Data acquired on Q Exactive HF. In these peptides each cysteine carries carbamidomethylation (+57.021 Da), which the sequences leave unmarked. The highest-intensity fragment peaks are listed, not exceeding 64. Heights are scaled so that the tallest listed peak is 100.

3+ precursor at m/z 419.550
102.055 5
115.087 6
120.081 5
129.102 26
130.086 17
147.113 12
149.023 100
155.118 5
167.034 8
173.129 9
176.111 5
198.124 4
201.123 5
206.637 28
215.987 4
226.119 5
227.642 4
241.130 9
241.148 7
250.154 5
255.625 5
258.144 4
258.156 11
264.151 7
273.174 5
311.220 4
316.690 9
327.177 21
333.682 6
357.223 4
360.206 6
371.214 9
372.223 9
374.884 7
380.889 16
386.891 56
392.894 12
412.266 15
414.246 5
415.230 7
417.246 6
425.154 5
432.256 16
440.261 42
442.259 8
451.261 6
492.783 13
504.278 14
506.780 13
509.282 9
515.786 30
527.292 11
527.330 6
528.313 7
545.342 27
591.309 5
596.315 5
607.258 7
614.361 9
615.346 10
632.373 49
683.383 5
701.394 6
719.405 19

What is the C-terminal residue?
Lysine (K).

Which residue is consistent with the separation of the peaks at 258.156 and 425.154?
Taking the difference yields 166.998, in agreement with serine (S) with phosphorylation, residue mass 166.998.

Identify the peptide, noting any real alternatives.
  TRS(ph)LSSLREK: 0.98

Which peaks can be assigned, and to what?
parent-H3PO4+++ at 386.89; y5+ at 632.37; b4-H3PO4+ at 440.26; y4+ at 545.34; y1-H2O+ at 129.10; b3-H3PO4+ at 327.18; y6+ at 719.41; y1-NH3+ at 130.09; y3+ at 432.26; b9-H3PO4++ at 506.78; y1+ at 147.11; b2+ at 258.16; b5-H3PO4+ at 527.29; y5-NH3+ at 615.35; internal LS-CO at 173.13; y5++ at 316.69; b2-NH3+ at 241.13; y5-H2O+ at 614.36; b8-H3PO4++ at 442.26; b5-H3PO4++ at 264.15; y4-NH3+ at 528.31; y3-NH3+ at 415.23; b5-H2O+ at 607.26; y6-H2O+ at 701.39; y8-H3PO4++ at 451.26; y6++ at 360.21; y4-H2O+ at 527.33; y4++ at 273.17; b3+ at 425.15; internal LS at 201.12; y3-H2O+ at 414.25; imm(E) at 102.06; internal SLR at 357.22; y2-H2O+ at 258.14

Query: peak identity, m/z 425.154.
m/z 425.154 = b3+; the first 3 residues (TRS), charge 1+.